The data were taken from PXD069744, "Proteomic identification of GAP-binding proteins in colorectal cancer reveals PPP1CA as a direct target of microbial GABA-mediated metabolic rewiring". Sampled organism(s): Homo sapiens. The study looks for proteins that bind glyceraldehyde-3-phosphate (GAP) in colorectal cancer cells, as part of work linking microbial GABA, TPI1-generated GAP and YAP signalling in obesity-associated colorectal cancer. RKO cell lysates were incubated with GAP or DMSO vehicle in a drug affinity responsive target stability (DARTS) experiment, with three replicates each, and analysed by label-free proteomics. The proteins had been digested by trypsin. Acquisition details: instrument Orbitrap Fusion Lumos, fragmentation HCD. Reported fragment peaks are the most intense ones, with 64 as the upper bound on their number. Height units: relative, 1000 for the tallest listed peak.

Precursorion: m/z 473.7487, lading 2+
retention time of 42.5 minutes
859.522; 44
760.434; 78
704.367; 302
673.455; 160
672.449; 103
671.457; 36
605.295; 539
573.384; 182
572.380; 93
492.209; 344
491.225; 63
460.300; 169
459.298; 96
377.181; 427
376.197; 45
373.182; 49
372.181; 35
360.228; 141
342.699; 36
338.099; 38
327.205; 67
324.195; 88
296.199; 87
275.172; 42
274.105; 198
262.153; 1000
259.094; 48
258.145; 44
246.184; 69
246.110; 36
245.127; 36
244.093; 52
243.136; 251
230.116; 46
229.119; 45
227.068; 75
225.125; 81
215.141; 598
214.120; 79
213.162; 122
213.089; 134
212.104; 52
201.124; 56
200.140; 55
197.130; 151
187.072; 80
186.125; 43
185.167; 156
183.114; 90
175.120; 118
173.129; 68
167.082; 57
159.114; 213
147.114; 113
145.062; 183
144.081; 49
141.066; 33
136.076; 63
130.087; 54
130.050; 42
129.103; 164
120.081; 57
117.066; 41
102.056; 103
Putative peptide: ELVLDN(deam)SR (confidence 99%)
Chemical formula: C39H67N11O16
Calculated monoisotopic mass: 945.4767 Da
Matched intensity: 52%
Bonds covered: 6 of 7
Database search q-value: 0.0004
From protein: Acidic leucine-rich nuclear phosphoprotein 32 family member A (ANP32A, P39687)
Position in protein: 21-28
Protein's organism: Homo sapiens
Measured neutral mass: 945.483 Da
Order not shown by the fragments: E1-L2
Annotation:
* 102.06 = a1
* 175.12 = y1
* 185.17 = int LV-CO
* 201.12 = int LD-CO
* 213.16 = int LV
* 215.14 = a2
* 225.13 = b2-H2O
* 229.12 = int LD
* 243.14 = b2
* 245.13 = y2-NH3
* 262.15 = y2
* 324.20 = b3-H2O
* 377.18 = y3
* 492.21 = y4
* 605.30 = y5
* 704.37 = y6